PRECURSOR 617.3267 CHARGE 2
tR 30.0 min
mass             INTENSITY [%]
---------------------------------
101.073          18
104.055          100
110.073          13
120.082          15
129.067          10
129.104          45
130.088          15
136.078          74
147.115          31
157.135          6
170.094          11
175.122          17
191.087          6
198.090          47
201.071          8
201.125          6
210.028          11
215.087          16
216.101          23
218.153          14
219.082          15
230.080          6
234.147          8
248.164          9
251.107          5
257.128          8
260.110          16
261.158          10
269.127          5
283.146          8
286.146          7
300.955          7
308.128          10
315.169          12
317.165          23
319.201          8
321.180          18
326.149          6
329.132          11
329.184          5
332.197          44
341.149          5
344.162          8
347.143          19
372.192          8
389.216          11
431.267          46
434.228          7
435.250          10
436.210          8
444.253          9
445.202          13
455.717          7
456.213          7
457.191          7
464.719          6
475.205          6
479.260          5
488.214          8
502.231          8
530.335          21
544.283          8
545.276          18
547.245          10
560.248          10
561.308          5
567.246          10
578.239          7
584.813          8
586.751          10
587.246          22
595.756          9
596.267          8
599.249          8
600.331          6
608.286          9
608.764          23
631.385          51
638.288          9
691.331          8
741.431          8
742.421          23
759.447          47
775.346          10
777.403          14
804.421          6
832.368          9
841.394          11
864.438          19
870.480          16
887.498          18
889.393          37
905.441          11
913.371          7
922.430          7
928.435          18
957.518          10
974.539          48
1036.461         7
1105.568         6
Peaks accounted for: 147.115 (y1 +K); 218.153 (y2 +A); 332.197 (y3 +N); 431.267 (y4 +V); 530.335 (y5 +V); 631.385 (y6 +T); 759.447 (y7 +Q); 887.498 (y8 +Q); 444.253 (y8++); 974.539 (y9 +S); 1105.568 (y10 +M); 129.067 (b2 +GA); 260.110 (b3 +M); 347.143 (b4 +S); 475.205 (b5 +Q); 129.104 (y1-H2O); 130.088 (y1-NH3); 201.125 (y2-NH3); 315.169 (y3-NH3); 741.431 (y7-H2O); 742.421 (y7-NH3); 870.480 (y8-NH3); 435.250 (y8-H2O++); 957.518 (y9-NH3); 479.260 (y9-NH3++); 544.283 (y10-H2O++); 329.132 (b4-H2O); 457.191 (b5-H2O); 101.073 (a2); 191.087 (internal-MS-CO); 198.090 (internal-SQ-H2O); 201.071 (internal-MS-H2O); 216.101 (internal-SQ); 219.082 (internal-MS); 257.128 (internal-QQ); 326.149 (internal-SQQ-H2O); 329.184 (internal-QTV); 344.162 (internal-SQQ); 104.055 (Imm-M)
Potential peptides:
* GAMSQQTVVNAK	0.99
PTMs: none; Molecular formula: C50H88N16O18S; Calculated mass: 1232.6183 Da; Precursor mass error: +16.6 ppm; Cleavages seen: 10 of 11; Observed mass: 1232.639 Da; Specificity: one end was not made by the enzyme; Residues the ladder does not order: G1-A2

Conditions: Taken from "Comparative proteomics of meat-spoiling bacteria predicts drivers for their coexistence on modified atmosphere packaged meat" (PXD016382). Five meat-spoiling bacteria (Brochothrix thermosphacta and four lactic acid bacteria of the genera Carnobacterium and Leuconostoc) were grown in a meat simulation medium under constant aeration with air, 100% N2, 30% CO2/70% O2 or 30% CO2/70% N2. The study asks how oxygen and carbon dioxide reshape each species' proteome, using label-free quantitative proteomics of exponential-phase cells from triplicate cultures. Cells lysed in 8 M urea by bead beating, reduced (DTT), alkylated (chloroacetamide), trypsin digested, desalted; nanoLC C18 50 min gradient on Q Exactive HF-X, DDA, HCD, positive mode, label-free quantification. Sample details: material: bacterial cells; medium: meat simulation medium; time: exponential growth phase. Proteolytic enzyme: trypsin. For these measurements the instrument was Q Exactive HF-X and fragmentation was done by HCD.